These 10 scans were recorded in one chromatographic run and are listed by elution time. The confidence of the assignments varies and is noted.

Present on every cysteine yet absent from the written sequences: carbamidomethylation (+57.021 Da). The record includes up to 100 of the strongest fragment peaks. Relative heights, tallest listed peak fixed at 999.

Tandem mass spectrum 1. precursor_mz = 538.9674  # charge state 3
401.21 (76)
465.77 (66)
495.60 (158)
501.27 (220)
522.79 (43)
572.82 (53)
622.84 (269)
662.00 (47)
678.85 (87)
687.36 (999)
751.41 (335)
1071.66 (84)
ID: no reliable match

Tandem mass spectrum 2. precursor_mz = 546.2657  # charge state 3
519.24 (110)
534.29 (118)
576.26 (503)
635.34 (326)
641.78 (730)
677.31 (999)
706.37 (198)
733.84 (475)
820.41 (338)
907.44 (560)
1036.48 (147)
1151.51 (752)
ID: GILAMDESNATCGK(me)R
Chance of being right: 85%
Competing matches: none
Elemental formula: C65H113N21O24S2
Intensity explained: 98%
Assignments: 677.31 is y12(2+) | 1151.51 is y10 | 641.78 is y11(2+) | 907.44 is y8 | 576.26 is y10(2+) | 733.84 is y13(2+) | 820.41 is y7 | 635.34 is y5 | 706.37 is y6 | 1036.48 is y9 | 534.29 is y4

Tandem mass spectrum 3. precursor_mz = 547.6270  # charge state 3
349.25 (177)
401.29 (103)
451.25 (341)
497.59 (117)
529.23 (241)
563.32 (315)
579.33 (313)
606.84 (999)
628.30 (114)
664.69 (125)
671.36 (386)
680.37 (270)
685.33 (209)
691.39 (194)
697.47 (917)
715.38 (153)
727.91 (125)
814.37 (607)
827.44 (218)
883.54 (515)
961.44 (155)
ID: GELESGNAGEPAKLIR
Chance of being right: 90%
Competing matches: none
Elemental formula: C69H117N21O25
Intensity explained: 54%
Assignments: 606.84 is y12(2+) | 697.47 is y6 | 883.54 is y8 | 671.36 is y13(2+) | 563.32 is y11(2+) | 349.25 is y6(2+) | 727.91 is y14(2+) | 401.29 is y3

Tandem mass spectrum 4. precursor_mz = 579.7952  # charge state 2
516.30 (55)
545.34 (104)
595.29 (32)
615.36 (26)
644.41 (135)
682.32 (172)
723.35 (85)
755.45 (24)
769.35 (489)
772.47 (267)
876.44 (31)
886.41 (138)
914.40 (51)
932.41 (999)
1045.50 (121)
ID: LLYSSAFS(fo)SR
Chance of being right: 40%
Competing matches: LLYSSAFSS(fo)R, probability 40%; LLYSS(fo)AFSSR, probability 10%
Assignments under the best match: 932.41 is y8 | 769.35 is y7 | 682.32 is y6 | 1045.50 is y9 | 914.40 is y8-18 | 595.29 is y5

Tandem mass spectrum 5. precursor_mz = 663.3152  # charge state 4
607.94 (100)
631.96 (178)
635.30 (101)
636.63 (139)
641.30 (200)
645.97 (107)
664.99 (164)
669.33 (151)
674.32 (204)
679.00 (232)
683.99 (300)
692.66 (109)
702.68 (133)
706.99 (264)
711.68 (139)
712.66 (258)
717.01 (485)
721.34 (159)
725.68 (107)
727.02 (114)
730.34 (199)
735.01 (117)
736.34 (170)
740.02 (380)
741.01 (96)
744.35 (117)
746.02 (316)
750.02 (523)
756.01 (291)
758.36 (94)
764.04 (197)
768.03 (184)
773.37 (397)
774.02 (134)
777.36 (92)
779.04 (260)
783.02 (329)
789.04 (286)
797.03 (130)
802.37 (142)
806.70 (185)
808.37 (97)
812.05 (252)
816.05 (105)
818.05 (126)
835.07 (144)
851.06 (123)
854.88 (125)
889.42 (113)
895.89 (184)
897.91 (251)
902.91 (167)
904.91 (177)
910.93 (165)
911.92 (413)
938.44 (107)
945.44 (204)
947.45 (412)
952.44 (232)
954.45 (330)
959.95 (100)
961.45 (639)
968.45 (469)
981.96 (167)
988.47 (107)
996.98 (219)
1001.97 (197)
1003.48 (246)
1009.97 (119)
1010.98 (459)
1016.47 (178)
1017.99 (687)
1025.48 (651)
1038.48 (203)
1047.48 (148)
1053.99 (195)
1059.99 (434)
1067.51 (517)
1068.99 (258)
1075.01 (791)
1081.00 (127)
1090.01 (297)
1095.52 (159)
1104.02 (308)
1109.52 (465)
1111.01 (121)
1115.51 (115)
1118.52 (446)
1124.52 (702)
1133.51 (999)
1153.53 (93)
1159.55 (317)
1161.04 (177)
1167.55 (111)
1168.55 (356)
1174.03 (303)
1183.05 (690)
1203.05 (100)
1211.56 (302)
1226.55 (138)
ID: no peptide assigned

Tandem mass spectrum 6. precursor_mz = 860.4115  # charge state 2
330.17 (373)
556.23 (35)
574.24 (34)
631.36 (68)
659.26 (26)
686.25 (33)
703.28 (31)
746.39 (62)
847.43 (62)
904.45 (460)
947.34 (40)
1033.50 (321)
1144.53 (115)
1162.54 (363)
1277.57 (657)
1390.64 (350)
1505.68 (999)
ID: no peptide assigned

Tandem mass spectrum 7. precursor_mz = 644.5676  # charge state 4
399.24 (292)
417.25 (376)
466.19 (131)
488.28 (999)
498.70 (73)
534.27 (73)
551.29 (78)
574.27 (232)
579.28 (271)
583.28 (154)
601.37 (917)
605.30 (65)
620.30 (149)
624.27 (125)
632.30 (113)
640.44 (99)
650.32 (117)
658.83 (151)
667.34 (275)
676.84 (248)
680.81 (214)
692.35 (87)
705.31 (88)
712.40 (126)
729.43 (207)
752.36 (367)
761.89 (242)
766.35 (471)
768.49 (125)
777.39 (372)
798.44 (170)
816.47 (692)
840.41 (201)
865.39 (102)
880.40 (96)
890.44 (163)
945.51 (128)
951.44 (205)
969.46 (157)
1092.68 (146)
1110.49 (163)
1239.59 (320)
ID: YSSQLAQM(ox)QGLIGNVESQLAEIR, carrying an aluminium ion in place of three protons (+23.958 Da) at an undetermined site
Chance of being right: 90%
Competing matches: none
Assignments: 488.28 is y4 | 601.37 is y5 | 816.47 is y7 | 417.25 is y3 | 1239.59 is y11 | 399.24 is y3-18 | 579.28 is b5 | 676.84 is y12(2+) | 761.89 is y14(2+) | 729.43 is y6 | 951.44 is y8-18 | 798.44 is y7-18 | 1110.49 is b10 | 890.44 is y16-18(2+) | 969.46 is y8 | 583.28 is y10-17(2+) | 620.30 is y11(2+) | 466.19 is b4 | 712.40 is y6-17 | 650.32 is b6 | 632.30 is b6-18 | 551.29 is a5

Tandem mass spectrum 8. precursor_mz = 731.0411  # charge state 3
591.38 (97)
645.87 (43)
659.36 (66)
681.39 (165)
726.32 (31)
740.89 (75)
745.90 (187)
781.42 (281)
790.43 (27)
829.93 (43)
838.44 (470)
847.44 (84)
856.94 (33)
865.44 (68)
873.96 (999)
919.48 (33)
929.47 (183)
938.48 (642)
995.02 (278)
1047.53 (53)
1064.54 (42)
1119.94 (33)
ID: SDLEANAEALIQETDFLRR
Chance of being right: 75%
Competing matches: none
Assignments: 873.96 is y15(2+) | 938.48 is y16(2+) | 838.44 is y14(2+) | 781.42 is y13(2+) | 995.02 is y17(2+) | 745.90 is y12(2+) | 929.47 is y16-18(2+) | 681.39 is y11(2+) | 591.38 is y4 | 865.44 is y15-17(2+) | 1047.53 is y8-17 | 829.93 is y14-17(2+) | 645.87 is y10(2+) | 1064.54 is y8 | 919.48 is y7-17 | 790.43 is y6-17

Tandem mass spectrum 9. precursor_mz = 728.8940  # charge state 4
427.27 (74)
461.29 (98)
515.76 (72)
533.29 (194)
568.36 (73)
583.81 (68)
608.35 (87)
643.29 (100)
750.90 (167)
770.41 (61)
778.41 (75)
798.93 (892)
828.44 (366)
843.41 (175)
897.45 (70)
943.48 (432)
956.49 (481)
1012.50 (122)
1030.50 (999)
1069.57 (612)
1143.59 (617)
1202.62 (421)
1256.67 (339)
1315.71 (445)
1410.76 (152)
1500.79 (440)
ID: FVLITVHDYNLPPFILSN(deam)GYFTGKR
Chance of being right: 90%
Competing matches: none
Elemental formula: C140H206N32O36
Intensity explained: 63%
Assignments: 1030.50 is y9 | 1143.59 is y10 | 1315.71 is b11 | 1500.79 is y13 | 943.48 is y8 | 1202.62 is b10 | 828.44 is y7 | 1256.67 is y11 | 533.29 is y14(3+) | 750.90 is y13(2+) | 1012.50 is y9-18 | 461.29 is y4 | 608.35 is y5 | 515.76 is y9(2+)

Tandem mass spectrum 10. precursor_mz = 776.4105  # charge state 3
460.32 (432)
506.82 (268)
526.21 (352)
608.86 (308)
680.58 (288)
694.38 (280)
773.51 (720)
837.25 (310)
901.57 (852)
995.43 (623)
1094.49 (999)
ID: SSVDLPESVGVFGQQISLSLLK, carrying an aluminium ion in place of three protons (+23.958 Da) at an undetermined site
Chance of being right: 40%
Competing matches: none
Assignments: 1094.49 is b11 | 901.57 is y8 | 773.51 is y7 | 995.43 is b10 | 526.21 is b5 | 608.86 is y11-17(2+)

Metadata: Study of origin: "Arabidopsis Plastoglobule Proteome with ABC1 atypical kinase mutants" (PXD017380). organism=Arabidopsis thaliana. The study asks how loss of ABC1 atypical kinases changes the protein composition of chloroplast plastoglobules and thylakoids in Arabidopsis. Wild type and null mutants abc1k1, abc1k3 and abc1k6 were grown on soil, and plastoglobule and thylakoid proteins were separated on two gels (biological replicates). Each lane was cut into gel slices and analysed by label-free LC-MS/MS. Digestion: trypsin. The instrument in this experiment was Q Exactive.